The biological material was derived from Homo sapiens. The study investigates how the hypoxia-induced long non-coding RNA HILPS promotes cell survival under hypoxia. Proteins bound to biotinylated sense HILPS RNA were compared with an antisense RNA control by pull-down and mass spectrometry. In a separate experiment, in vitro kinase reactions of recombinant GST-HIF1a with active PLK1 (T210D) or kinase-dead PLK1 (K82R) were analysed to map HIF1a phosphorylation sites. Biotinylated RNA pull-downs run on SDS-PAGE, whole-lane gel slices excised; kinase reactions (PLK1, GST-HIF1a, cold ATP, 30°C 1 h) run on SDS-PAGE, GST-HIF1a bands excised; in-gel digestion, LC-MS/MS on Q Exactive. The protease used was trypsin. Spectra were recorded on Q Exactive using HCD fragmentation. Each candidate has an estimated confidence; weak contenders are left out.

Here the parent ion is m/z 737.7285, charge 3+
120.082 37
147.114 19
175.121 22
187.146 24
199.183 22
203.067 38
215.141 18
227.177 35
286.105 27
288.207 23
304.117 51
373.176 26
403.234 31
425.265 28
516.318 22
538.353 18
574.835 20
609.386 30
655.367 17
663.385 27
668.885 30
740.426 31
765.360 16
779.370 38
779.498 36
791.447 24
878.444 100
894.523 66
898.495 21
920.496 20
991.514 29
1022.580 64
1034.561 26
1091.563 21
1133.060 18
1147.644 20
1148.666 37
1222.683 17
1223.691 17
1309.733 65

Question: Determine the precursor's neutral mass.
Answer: In daltons, 2210.164, from (m/z − 1.00728) × 3.

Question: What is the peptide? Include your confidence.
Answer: SDTLSDLGISSLQDGLALHIR (prob. 99%)

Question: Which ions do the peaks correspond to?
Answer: 175.121 (y1), 187.146 (internal TL-CO), 203.067 (b2), 215.141 (internal TL), 286.105 (b3-H2O), 288.207 (y2), 304.117 (b3), 373.176 (internal SDLG), 425.265 (y3), 538.353 (y4), 609.386 (y5), 655.367 (y12 2+), 740.426 (y14 2+), 779.498 (y7), 894.523 (y8), 1022.580 (y9), 1222.683 (y11), 1223.691 (y11 iso1), 1309.733 (y12)